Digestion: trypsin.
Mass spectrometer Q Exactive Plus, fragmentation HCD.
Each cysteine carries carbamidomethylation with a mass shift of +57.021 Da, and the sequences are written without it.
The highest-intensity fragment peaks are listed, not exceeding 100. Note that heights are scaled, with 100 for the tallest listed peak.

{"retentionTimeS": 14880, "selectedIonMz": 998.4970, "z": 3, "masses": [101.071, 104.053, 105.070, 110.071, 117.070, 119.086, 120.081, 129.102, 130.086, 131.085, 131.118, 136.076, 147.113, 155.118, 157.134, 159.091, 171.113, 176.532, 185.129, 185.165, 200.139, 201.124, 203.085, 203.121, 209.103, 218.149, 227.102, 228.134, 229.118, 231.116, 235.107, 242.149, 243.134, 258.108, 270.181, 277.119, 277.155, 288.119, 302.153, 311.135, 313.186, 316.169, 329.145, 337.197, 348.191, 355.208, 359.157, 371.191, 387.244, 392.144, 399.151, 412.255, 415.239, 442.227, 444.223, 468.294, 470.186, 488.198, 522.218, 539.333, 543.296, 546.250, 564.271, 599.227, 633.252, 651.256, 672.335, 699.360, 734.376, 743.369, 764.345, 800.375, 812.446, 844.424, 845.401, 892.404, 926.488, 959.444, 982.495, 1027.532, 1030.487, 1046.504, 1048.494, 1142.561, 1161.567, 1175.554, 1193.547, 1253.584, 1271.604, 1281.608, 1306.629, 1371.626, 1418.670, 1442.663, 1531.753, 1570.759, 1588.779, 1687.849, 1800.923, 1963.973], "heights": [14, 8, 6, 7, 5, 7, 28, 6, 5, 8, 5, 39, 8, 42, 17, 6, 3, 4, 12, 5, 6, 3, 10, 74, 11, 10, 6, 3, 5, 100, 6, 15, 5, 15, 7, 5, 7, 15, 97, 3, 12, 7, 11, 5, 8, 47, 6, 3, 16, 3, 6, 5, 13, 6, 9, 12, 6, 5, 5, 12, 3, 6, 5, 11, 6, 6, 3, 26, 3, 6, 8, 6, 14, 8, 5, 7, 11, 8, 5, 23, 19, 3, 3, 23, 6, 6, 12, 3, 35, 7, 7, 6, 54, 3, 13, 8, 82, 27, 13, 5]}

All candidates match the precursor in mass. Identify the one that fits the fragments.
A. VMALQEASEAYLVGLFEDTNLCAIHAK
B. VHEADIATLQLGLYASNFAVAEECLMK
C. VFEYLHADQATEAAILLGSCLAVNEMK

It is A, VMALQEASEAYLVGLFEDTNLCAIHAK.

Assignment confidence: very high, 99%
Assigned peaks:
- imm Q, 101.07
- imm M, 104.05
- imm H, 110.07
- imm F, 120.08
- y1-H2O, 129.10
- y1-NH3, 130.09
- imm Y, 136.08
- y1, 147.11
- internal AL-CO, 157.13
- internal GL, 171.11
- internal AL, 185.13
- y2-H2O, 200.14
- y2-NH3, 201.12
- internal MA, 203.09
- a2, 203.12
- internal HA, 209.10
- y2, 218.15
- internal NL, 228.13
- b2, 231.12
- internal AY, 235.11
- internal LQ, 242.15
- internal QE, 258.11
- internal LVG, 270.18
- internal FE, 277.12
- internal YL, 277.16
- internal EAS, 288.12
- b3, 302.15
- internal QEA-H2O, 311.14
- internal ALQ, 313.19
- internal MAL, 316.17
- internal QEA, 329.15
- y3-H2O, 337.20
- internal AYL, 348.19
- y3, 355.21
- internal ASEA, 359.16
- internal LQE, 371.19
- a4, 387.24
- internal FED, 392.14
- b4, 415.24
- internal ALQE, 442.23
- internal MALQ, 444.22
- y4, 468.29
- y5, 539.33
- b5, 543.30
- b6, 672.34
- y6, 699.36
- b7, 743.37
- y7, 812.45
- y15++, 844.42
- y8, 926.49
- b9, 959.44
- y17++, 982.50
- y9, 1027.53
- b10, 1030.49
- y10, 1142.56
- y21++, 1161.57
- b11, 1193.55
- y11-H2O, 1253.58
- y11, 1271.60
- y23-NH3++, 1281.61
- b12, 1306.63
- y12, 1418.67
- y13, 1531.75
- y14-H2O, 1570.76
- y14, 1588.78
- y15, 1687.85
- y16, 1800.92
- y17, 1963.97